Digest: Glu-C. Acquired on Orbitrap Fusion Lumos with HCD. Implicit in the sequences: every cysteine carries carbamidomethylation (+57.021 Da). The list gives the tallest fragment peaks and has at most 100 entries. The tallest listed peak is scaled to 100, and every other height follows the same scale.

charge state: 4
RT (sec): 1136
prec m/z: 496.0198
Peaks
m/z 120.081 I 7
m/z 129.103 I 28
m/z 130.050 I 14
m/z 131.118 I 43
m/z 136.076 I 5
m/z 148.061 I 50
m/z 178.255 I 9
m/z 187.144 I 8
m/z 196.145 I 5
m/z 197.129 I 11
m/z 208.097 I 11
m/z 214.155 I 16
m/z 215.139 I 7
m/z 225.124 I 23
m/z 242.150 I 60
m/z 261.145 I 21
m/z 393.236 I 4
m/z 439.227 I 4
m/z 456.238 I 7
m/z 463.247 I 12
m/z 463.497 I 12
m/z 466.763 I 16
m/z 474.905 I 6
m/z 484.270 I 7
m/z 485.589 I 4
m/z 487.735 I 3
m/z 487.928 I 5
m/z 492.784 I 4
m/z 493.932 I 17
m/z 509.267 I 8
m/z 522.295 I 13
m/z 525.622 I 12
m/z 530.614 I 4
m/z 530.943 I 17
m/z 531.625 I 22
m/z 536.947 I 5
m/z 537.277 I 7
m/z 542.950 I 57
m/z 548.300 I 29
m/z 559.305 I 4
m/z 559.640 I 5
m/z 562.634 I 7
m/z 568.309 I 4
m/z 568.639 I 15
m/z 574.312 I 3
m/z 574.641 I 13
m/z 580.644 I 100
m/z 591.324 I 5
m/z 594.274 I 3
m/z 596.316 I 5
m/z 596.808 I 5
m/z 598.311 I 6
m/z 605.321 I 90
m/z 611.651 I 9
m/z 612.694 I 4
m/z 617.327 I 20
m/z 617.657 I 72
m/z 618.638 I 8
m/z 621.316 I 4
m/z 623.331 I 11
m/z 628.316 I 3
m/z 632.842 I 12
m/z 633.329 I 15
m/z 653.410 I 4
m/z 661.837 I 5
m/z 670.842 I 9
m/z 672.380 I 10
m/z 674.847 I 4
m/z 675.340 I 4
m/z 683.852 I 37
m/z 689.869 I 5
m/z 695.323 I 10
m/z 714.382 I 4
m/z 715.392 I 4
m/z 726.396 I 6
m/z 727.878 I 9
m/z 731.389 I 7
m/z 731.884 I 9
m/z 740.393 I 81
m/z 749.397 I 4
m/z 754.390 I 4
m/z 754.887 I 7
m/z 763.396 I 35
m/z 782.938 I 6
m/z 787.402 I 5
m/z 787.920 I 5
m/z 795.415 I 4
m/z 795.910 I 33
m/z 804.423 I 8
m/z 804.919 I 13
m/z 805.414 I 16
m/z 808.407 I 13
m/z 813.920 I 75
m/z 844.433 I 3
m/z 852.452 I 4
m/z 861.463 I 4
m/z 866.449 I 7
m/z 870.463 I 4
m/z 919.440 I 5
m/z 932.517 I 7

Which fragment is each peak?
y(1) +E 148.061, y(2) +I 261.145, y(8) 932.517, y(8)(2+) 466.763, y(11)(2+) +HGD 621.316, y(13)(2+) +GR 727.878, y(13)(3+) 485.589, y(14)(2+) +A 763.396, y(14)(3+) 509.267, y(15)(2+) +T 813.920, y(15)(3+) 542.950, y(16)(2+) +I 870.463, y(16)(3+) 580.644, y(17)(3+) +Q 623.331, b(2) +LQ 242.150, b(16)(3+) 574.312, y(1)-H2O 130.050, y(14)-H2O(2+) 754.390, y(14)-NH3(2+) 754.887, y(15)-H2O(2+) 804.919, y(15)-NH3(2+) 805.414, y(16)-H2O(2+) 861.463, b(2)-NH3 225.124, b(15)-H2O(2+) 787.920, b(16)-NH3(2+) 852.452, a(2) 214.155

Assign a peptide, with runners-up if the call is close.
LQITAGRHGDSVRNSKIE [secure, 99%]

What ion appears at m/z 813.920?
The annotation at m/z 813.920 is y(15)(2+), which stands for the last 15 residues (TAGRHGDSVRNSKIE), charge 2+.

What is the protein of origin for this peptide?
Keratin, type II cytoskeletal 1 (KRT1, P04264), residues 380 to 397.